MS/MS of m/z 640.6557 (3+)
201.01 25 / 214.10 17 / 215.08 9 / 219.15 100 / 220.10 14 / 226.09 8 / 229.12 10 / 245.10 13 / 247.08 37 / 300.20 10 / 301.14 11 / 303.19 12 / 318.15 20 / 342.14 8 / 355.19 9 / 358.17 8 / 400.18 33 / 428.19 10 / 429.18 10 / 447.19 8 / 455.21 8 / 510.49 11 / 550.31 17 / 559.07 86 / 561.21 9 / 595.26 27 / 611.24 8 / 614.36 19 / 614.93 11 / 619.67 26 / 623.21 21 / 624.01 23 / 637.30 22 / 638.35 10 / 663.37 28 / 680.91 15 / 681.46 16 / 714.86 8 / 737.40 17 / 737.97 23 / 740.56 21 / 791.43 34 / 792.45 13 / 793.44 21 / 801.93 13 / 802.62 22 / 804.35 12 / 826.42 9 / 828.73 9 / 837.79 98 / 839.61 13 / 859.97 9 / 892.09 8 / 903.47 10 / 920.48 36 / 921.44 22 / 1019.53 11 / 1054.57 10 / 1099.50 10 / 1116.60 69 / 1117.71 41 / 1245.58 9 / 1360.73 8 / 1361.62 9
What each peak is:
ion	m/z
y2	303.19
y5	663.37
y6	791.43
y7	920.48
y8	1019.53
y8 2+	510.49
y9	1116.60
y9 2+	559.07
y10	1245.58
y10 2+	623.21
y11	1360.73
y11 2+	680.91
y12 2+	737.40
y13 2+	801.93
y14 2+	837.79
b2	247.08
b3	318.15
b4	447.19
b7	804.35
y7-NH3	903.47
y10-H2O 2+	614.36
b2-H2O	229.12
b3-H2O	300.20
a2	219.15
y6 isotope	792.45
y7 isotope	921.44
y9 isotope	1117.71
Candidate peptides: {"M(ox)VAELDEPVEQNFVRK": 0.99}
Mods: oxidation on M1 | Backbone bonds with an ion: 11 of 15 | Neutral mass: 1918.945 Da | Order not fixed by the main ion series: M1-V2, N12-V14, R15-K16

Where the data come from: The sample was obtained from Arabidopsis thaliana. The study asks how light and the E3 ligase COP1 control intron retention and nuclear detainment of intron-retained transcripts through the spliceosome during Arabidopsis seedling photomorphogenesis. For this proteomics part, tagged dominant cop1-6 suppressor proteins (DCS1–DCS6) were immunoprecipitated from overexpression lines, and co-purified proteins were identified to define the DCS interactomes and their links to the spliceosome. The protease here was trypsin. Mass spectrometer: Orbitrap Fusion. Fragmentation method: HCD. Fragments were measured at unit resolution, so match them within 0.5 m/z.